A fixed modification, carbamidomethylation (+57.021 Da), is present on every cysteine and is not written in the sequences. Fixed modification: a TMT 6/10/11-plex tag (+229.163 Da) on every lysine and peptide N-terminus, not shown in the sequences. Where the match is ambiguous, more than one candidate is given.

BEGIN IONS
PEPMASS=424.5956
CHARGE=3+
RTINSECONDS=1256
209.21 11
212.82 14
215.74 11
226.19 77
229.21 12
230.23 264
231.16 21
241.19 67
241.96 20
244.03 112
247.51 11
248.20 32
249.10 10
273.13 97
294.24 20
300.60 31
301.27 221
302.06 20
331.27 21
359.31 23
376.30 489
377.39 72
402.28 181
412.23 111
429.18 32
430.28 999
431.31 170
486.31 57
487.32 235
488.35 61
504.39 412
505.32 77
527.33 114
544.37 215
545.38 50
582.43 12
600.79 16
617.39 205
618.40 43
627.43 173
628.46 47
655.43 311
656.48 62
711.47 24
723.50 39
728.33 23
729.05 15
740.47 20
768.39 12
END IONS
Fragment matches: y1 (376.30); y2 (504.39); y3 (617.39); b1 (301.27); b2 (430.28); b3 (527.33); b4 (655.43); y1-NH3 (359.31); y2-NH3 (487.32); b2-H2O (412.23); a2 (402.28); a4 (627.43); y1 iso1 (377.39); b2 iso1 (431.31); y2-NH3 iso1 (488.35); y2 iso1 (505.32); y3 iso1 (618.40); b4 iso1 (656.48)
Hits:
#1 AEPQLQK 0.99
Modifications: only the fixed ones | Molecular formula: C51[13C]8H100N12[15N]2O16 | Precursor mass error: -0.1 ppm | Residues the ladder does not order: none

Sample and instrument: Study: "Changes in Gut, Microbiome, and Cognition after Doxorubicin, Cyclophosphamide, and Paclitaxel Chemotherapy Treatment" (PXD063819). Sample source (organism): Mus musculus. The protein sample was treated with trypsin for digestion. Which instrument? Orbitrap Eclipse. Fragment masses are of low resolution, good to about 0.5 m/z.